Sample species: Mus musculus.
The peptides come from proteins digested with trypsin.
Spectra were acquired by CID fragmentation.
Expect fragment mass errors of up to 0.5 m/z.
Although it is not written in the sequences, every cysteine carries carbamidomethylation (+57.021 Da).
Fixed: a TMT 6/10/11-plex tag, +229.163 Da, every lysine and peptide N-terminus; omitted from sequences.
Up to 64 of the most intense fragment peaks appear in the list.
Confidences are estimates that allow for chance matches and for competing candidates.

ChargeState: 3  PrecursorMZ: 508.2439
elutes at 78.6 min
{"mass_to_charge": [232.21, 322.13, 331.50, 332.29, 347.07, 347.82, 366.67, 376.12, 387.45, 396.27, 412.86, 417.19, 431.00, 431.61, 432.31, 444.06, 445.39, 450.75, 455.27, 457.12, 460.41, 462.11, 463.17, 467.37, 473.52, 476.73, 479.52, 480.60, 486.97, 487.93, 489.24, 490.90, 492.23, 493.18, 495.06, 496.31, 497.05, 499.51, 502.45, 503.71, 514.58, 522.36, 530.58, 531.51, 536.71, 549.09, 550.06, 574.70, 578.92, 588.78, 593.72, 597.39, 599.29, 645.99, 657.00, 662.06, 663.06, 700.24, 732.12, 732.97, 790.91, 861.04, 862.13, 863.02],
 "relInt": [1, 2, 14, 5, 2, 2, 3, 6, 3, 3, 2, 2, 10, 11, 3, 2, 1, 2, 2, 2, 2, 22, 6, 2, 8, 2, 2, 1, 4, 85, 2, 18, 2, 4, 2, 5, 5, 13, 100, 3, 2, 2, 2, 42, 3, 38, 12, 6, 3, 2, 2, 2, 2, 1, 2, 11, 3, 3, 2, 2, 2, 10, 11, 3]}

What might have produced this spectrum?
{"WMGGAELSDDGR": "99%"}

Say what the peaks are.
y3 (347.07) | y4 (462.11) | y5 (549.09) | y6 (662.06) | y6^2+ (331.50) | y8 (862.13) | y8^2+ (431.61) | b5 (732.12) | b6 (861.04) | b6^2+ (431.00) | b7^2+ (487.93) | b8^2+ (531.51) | y4-H2O (444.06) | prec-H2O^3+ (502.45) | y4 13C (463.17) | y5 13C (550.06) | y6 13C (663.06) | y8 13C (863.02)

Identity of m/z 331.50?
At m/z 331.50: y6^2+, corresponding to the last 6 residues (LSDDGR), charge 2+.

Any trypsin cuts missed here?
No site was missed.

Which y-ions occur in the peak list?
y3, y4, y5, y6 and y8.